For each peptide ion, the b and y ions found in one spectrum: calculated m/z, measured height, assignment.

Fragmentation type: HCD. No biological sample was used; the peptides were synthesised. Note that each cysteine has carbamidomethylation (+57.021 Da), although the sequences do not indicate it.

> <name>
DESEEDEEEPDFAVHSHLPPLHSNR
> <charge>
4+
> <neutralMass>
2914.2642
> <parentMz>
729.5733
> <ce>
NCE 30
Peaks
175.119[0.03] "y1"; 245.077[0.83] "b2"; 257.130[0.04] "y4++";
332.109[0.16] "b3"; 362.198[0.07] "y6++"; 376.194[0.08] "y3";
410.725[0.90] "y7++"; 461.151[0.14] "b4"; 513.253[0.11] "y4";
537.955[0.03] "y14+++"; 579.312[0.04] "y10++"; 590.194[0.04] "b5";
608.648[0.30] "y16+++"; 647.842[0.16] "y11++"; 697.376[0.09] "y12++";
723.390[0.18] "y6"; 732.895[0.11] "y13++"; 776.033[0.03] "y20+++";
806.429[0.18] "y14++"; 820.442[0.88] "y7"; 863.942[0.03] "y15++";
912.469[1.00] "y16++"; 933.526[0.12] "y8"; 976.990[0.12] "y17++";
1041.511[0.13] "y18++"; 1070.585[0.08] "y9"; 1157.617[0.07] "y10"

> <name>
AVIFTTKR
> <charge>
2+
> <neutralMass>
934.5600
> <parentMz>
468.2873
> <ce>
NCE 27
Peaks
171.113[0.44] "b2"; 175.119[0.07] "y1"; 253.158[0.01] "y4++";
284.197[0.18] "b3"; 303.214[0.02] "y2"; 326.692[0.16] "y5++";
383.235[0.97] "y6++"; 404.262[0.09] "y3"; 431.265[0.02] "b4";
432.769[0.14] "y7++"; 505.309[0.46] "y4"; 652.378[1.00] "y5";
765.462[0.79] "y6"

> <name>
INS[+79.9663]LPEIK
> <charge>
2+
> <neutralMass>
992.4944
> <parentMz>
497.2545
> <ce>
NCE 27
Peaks
147.113[0.28] "y1"; 228.134[0.32] "b2"; 260.197[0.34] "y2";
389.239[0.05] "y3"; 395.133[0.11] "b3"; 440.712[0.16] "y7++";
486.292[1.00] "y4"; 508.217[0.02] "b4"; 599.376[0.18] "y5";
734.312[0.05] "b6"; 766.375[0.38] "y6"; 880.418[0.55] "y7"

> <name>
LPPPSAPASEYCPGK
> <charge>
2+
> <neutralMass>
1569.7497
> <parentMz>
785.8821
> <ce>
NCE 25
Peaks
211.144[0.26] "b2"; 301.187[0.08] "y3"; 308.197[0.05] "b3";
461.218[0.01] "y4"; 563.319[0.04] "b6"; 624.281[0.02] "y5";
632.287[0.05] "y12++"; 680.814[1.00] "y13++"; 729.340[0.95] "y14++";
1008.445[0.09] "y9"; 1079.483[0.02] "y10"; 1110.547[0.01] "b11";
1166.515[0.02] "y11"; 1263.567[0.13] "y12"; 1270.577[0.05] "b12";
1360.620[0.64] "y13"

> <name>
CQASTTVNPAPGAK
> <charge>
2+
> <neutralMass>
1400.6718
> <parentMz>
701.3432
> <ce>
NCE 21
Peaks
289.096[1.00] "b2"; 360.134[0.62] "b3"; 372.224[0.94] "y4";
447.166[0.34] "b4"; 540.314[0.49] "y6"; 548.213[0.10] "b5";
649.261[0.14] "b6"; 654.357[0.59] "y7"; 748.329[0.16] "b7";
753.425[0.29] "y8"; 854.473[0.39] "y9"; 862.372[0.22] "b8";
955.521[0.36] "y10"; 1030.462[0.24] "b10"; 1042.553[0.87] "y11";
1113.590[0.92] "y12"

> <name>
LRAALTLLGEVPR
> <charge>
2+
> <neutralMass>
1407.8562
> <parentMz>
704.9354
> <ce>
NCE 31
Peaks
175.119[0.24] "y1"; 270.192[0.25] "b2"; 272.172[0.36] "y2";
341.230[0.04] "b3"; 371.240[0.75] "y3"; 426.787[0.03] "b8++";
455.298[0.07] "b9++"; 500.283[0.03] "y4"; 519.819[0.04] "b10++";
525.351[0.03] "b5"; 557.304[0.21] "y5"; 626.398[0.03] "b6";
670.388[0.24] "y6"; 739.482[0.14] "b7"; 783.472[0.19] "y7";
852.567[0.09] "b8"; 884.520[0.37] "y8"; 909.588[0.10] "b9";
997.604[0.23] "y9"; 1038.631[1.00] "b10"; 1068.641[0.21] "y10";
1137.699[0.46] "b11"; 1139.678[0.70] "y11"; 1234.752[0.07] "b12"

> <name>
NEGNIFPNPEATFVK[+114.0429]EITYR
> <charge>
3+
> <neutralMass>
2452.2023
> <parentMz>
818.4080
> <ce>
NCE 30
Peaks
175.119[0.05] "y1"; 244.093[0.38] "b2"; 301.114[0.14] "b3";
338.182[0.06] "y2"; 415.157[0.29] "b4"; 439.230[0.15] "y3";
462.251[0.04] "y6++"; 511.785[0.06] "y7++"; 528.241[0.25] "b5";
552.314[0.10] "y4"; 635.843[0.02] "y9++"; 671.362[0.03] "y10++";
675.310[0.07] "b6"; 681.357[0.14] "y5"; 784.409[0.62] "y12++";
841.431[0.09] "y13++"; 886.405[0.04] "b8"; 889.957[0.89] "y14++";
923.495[0.28] "y6"; 963.491[1.00] "y15++"; 1020.033[0.03] "y16++";
1022.563[0.20] "y7"; 1077.055[0.02] "y17++"; 1105.566[0.07] "y18++";
1112.501[0.01] "b10"; 1169.631[0.14] "y8"; 1270.679[0.14] "y9";
1341.716[0.12] "y10"; 1431.654[0.01] "b13"; 1470.759[0.03] "y11";
1567.812[0.16] "y12"; 1681.854[0.03] "y13"; 1778.907[0.06] "y14"

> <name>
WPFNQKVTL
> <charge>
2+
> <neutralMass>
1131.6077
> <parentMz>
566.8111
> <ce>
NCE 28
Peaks
132.102[0.38] "y1"; 233.150[0.83] "y2"; 284.139[0.14] "b2";
332.218[0.05] "y3"; 401.206[0.03] "b6++"; 425.245[0.03] "y7++";
431.208[0.08] "b3"; 450.740[0.13] "b7++"; 460.313[0.09] "y4";
473.771[1.00] "y8++"; 501.264[0.20] "b8++"; 545.251[0.03] "b4";
588.372[0.09] "y5"; 673.309[0.09] "b5"; 702.414[0.39] "y6";
801.404[0.37] "b6"; 849.483[0.34] "y7"; 900.473[0.27] "b7";
946.536[0.82] "y8"; 1001.520[0.42] "b8"

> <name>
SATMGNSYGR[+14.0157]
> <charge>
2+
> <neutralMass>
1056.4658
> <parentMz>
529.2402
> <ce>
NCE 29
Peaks
159.076[0.18] "b2"; 189.135[0.09] "y1"; 246.156[0.07] "y2";
260.124[0.27] "b3"; 399.682[0.06] "y7++"; 409.219[0.05] "y3";
450.206[0.05] "y8++"; 496.251[0.13] "y4"; 610.294[0.15] "y5";
667.316[1.00] "y6"; 798.356[0.40] "y7"; 899.404[0.21] "y8"

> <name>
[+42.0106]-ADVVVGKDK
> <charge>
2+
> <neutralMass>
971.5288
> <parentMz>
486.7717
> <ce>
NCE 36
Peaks
147.113[0.06] "y1"; 229.082[0.42] "b2"; 262.140[0.27] "y2";
273.666[0.01] "y5++"; 323.200[0.04] "y6++"; 328.150[0.72] "b3";
372.734[0.05] "y7++"; 390.235[0.12] "y3"; 427.219[0.15] "b4";
430.248[0.05] "y8++"; 447.256[0.71] "y4"; 546.325[0.96] "y5";
645.393[1.00] "y6"; 744.461[0.13] "y7"; 826.430[0.01] "b8";
859.488[0.14] "y8"